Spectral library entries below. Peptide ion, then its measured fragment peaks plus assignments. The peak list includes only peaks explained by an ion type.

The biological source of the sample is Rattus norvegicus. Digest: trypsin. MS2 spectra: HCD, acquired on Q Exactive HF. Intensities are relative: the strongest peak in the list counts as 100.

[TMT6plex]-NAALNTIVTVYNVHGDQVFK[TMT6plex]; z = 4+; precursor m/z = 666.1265
101.072	11	Imm-Q
110.072	30	Imm-H
120.081	41	Imm-F
136.076	46	Imm-Y
230.171	50	whole tag
376.275	100	y1
486.290	47	b3
523.346	72	y2
530.293	38	y7(2+)
579.830	10	y8(2+)
599.373	54	b4
622.415	10	y3
713.416	41	b5
718.384	21	y10(2+)
718.883	21	y10(2+) M+1
750.468	13	y4
767.917	16	y11(2+)
796.460	44	b6-18
814.468	54	b6
818.438	30	y12(2+)
865.501	16	y5
867.973	34	y13(2+)
922.520	50	y6
927.542	16	b7
1059.583	39	y7
1158.656	8	y8
Match probability: 99%

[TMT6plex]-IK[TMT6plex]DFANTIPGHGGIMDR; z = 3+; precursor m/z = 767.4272
104.053	25	Imm-M
110.072	54	Imm-H
120.081	12	Imm-F
175.119	63	y1
230.171	83	whole tag
343.255	17	b1
393.191	15	y7(2+)
408.274	35	b3(2+)
470.228	45	y9(2+)
574.353	27	b6(2+)
615.870	33	b7-18(2+)
624.872	92	b7(2+)
648.318	16	y6
681.414	45	b8(2+)
761.430	21	p-18(3+)
761.751	27	p-17(3+)
940.538	100	b14(2+)
1063.578	11	b16(2+)
Match probability: 99%

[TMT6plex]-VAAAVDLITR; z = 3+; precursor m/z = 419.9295
112.087	5	Imm-R-17
158.093	12	y1-17
175.119	55	y1
230.171	17	whole tag
259.141	30	y2-17
276.167	37	y2
286.141	3	AVD internal
301.245	3	a1
329.238	10	b1
372.223	4	y3-17
389.251	43	y3
400.276	24	b2
443.320	3	a3
471.314	64	b3
502.335	34	y4
542.351	100	b4
599.350	4	y5-18
617.363	59	y5
641.419	18	b5
716.430	7	y6
756.446	25	b6
Match probability: 99%

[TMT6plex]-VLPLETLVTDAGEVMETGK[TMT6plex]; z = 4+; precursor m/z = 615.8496
102.055	32	Imm-E
104.053	26	Imm-M
183.113	4	VT-18 internal
187.072	16	DA internal
187.145	7	TL-28 internal
201.123	10	VT internal
211.144	5	LP internal
213.160	6	LV internal
215.139	6	TL internal
217.082	8	TD internal
230.170	16	whole tag
233.095	6	ME-28 internal
244.092	6	DAG internal
258.109	13	AGE internal
261.089	8	ME internal
267.678	5	y3(2+)
286.139	8	GEV internal
288.119	8	TDA internal
329.239	9	b1
345.143	7	TDAG internal
357.175	7	AGEV internal
373.135	9	DAGE internal
376.275	37	y1
388.709	6	y5-18(2+)
433.299	100	y2
442.327	50	b2
534.346	96	y3
645.382	21	y4-18
652.462	46	b4
663.390	59	y4
776.420	16	y5-18
781.506	41	b5
794.429	48	y5
864.541	43	b6-18
875.485	7	y6-18
882.552	50	b6
893.496	16	y6
995.637	19	b7
1094.706	7	b8
Match probability: 99%

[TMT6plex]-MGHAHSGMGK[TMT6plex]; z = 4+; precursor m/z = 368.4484
104.053	25	Imm-M
110.072	100	Imm-H
188.642	3	y1(2+)
230.171	58	whole tag
255.135	7	b5(3+)
282.119	7	HSG internal
284.144	4	b6(3+)
303.153	7	b7(3+)
376.276	39	y1
382.197	16	b5(2+)
416.710	10	b6-18(2+)
418.233	8	b2
425.718	5	b6(2+)
433.298	81	y2
445.222	19	b7-18(2+)
454.224	28	b7(2+)
527.296	5	a3
555.291	15	b3
564.338	6	y3
598.338	4	a4
626.329	18	b4
Match probability: 99%